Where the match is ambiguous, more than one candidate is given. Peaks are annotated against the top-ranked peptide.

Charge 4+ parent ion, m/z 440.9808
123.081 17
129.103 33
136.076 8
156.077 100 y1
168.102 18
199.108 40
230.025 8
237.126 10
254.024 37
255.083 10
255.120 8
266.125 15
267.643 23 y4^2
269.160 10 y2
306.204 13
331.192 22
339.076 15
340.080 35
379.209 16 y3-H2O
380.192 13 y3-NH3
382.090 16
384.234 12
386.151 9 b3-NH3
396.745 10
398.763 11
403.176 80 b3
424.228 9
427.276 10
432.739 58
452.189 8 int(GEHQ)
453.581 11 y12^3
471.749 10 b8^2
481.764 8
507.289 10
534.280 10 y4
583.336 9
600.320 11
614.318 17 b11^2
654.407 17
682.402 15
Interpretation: RMDKRTPGVGEHQLH (strong, 90%)
Monoisotopic mass: 1759.8900 Da | Matched intensity: 39% | Bonds covered: 5 of 14 | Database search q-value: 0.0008 | Observed mass: 1759.894 Da

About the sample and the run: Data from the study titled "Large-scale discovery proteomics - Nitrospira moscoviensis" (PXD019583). Sampled organism(s): Nitrospira moscoviensis. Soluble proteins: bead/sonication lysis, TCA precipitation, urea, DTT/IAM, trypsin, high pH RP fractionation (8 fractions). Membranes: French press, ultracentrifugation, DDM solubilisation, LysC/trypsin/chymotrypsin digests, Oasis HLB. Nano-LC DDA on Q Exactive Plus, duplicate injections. The sample: strain: M-1; genome: NZ_CP011801.1; material: cells; medium: NOB mineral salts medium with nitrite; setting: membrane bioreactor, steady state; extract: membrane protein fraction (DDM solubilised). The sample was digested using chymotrypsin.